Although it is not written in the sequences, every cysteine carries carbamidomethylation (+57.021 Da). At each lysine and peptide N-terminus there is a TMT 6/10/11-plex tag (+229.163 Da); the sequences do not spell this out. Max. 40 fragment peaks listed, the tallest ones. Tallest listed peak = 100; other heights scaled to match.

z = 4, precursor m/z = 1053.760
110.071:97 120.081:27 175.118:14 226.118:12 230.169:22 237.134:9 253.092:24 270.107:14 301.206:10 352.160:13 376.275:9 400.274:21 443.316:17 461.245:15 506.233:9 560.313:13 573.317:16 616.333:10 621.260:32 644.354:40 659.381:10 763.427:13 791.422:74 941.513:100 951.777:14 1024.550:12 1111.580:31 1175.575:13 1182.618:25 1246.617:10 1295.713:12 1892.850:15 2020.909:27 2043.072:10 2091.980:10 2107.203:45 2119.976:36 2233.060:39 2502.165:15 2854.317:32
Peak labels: 110.071 -> Imm-H, 120.081 -> Imm-F, 175.118 -> y1, 226.118 -> int PQ, 230.169 -> intact tag, 237.134 -> int VH, 253.092 -> int DH, 270.107 -> int PGD, 352.160 -> int DVH, 461.245 -> y4, 506.233 -> int PGDVH, 560.313 -> y5, 573.317 -> b4, 621.260 -> int PGDVHD, 644.354 -> b5, 659.381 -> y6, 763.427 -> a6, 791.422 -> b6, 941.513 -> y9, 951.777 -> b23+++, 1024.550 -> y10-CH4SO, 1111.580 -> y11-CH4SO, 1175.575 -> y11, 1182.618 -> y12-CH4SO, 1246.617 -> y12, 1892.850 -> b14, 2020.909 -> b15, 2091.980 -> a16, 2119.976 -> b16, 2233.060 -> b17, 2502.165 -> b20
Candidate peptides: {"TGGQAFPQCVFDHW[Dioxidation]QVLPGDVHDLASM[Oxidation]PGQVVANTR": "speculative, 35%"}
Observed mass: 4211.011 Da

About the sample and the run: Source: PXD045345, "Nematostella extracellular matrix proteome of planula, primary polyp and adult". The sample analysed here came from Nematostella vectensis. The sample: material: decellularized mesoglea (extracellular matrix). Digestion protease: trypsin. Acquired on Q Exactive.